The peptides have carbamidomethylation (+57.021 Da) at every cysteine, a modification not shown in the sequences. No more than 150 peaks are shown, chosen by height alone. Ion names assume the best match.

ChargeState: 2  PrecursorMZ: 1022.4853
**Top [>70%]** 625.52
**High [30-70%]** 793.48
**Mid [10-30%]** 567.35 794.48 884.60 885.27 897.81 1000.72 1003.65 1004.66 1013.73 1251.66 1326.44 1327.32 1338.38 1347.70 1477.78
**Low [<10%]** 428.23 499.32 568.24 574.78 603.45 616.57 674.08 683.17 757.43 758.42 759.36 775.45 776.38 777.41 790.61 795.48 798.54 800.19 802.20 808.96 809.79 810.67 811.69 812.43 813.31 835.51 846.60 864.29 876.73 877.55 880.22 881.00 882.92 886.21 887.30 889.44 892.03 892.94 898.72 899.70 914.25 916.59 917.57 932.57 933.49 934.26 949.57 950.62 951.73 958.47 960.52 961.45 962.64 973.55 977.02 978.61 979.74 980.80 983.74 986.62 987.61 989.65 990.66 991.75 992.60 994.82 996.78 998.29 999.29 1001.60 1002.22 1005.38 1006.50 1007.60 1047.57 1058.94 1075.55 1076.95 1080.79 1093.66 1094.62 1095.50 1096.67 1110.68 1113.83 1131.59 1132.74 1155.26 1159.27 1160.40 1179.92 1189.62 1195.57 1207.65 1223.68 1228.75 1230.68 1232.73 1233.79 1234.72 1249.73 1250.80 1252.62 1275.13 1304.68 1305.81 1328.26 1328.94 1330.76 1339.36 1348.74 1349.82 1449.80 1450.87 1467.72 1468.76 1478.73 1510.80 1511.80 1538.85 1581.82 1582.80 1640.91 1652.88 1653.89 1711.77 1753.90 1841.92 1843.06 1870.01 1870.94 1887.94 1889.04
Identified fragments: [(428.23, "b5-H2O"), (499.32, "b6-H2O"), (567.35, "y5"), (568.24, "y5 13C"), (625.52, "y11²⁺"), (775.45, "y7-H2O"), (793.48, "y7"), (794.48, "y7 13C"), (835.51, "y15²⁺"), (932.57, "y8-NH3"), (933.49, "y8-NH3 13C"), (949.57, "y8"), (1003.65, "y9-NH3"), (1007.60, "b10-NH3"), (1013.73, "precursor-H2O²⁺"), (1232.73, "y11-NH3"), (1249.73, "y11"), (1250.80, "y11 13C"), (1251.66, "b12"), (1252.62, "b12 13C"), (1347.70, "y12-NH3"), (1348.74, "b13"), (1349.82, "b13 13C"), (1449.80, "a14"), (1477.78, "b14"), (1478.73, "b14 13C"), (1510.80, "y13-NH3"), (1511.80, "y13-NH3 13C"), (1581.82, "y14-NH3"), (1582.80, "y14-NH3 13C"), (1640.91, "b15"), (1652.88, "y15-NH3"), (1653.89, "y15-NH3 13C"), (1753.90, "y16-NH3"), (1841.92, "a18"), (1870.01, "b18"), (1870.94, "b18 13C")]
Possible sequences:
1) AAMTAAYDTQARPEYASAR - 99%
Mods: none; Elemental formula: C86H134N26O30S; Calculated monoisotopic mass: 2042.9480 Da; Error: +3.9 ppm; Bond coverage: 8 of 18; Protein match: methylcrotonoyl-CoA carboxylase (CHLRE_03g181200v5, A0A2K3DXT5); Position in protein: 551-569

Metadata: The material is from Chlamydomonas reinhardtii. Sample conditions: run type: fraction series; strain: UTEX 2337 (cell wall-less); material: whole cells; extract: nuclear extract (CelLytic PN kit); method: size exclusion fractionation (BioSep-SEC-s4000), Orbitrap Fusion; fraction: 27. Cleavage enzyme: trypsin. Fragments were measured at unit resolution, so match them within 0.5 m/z.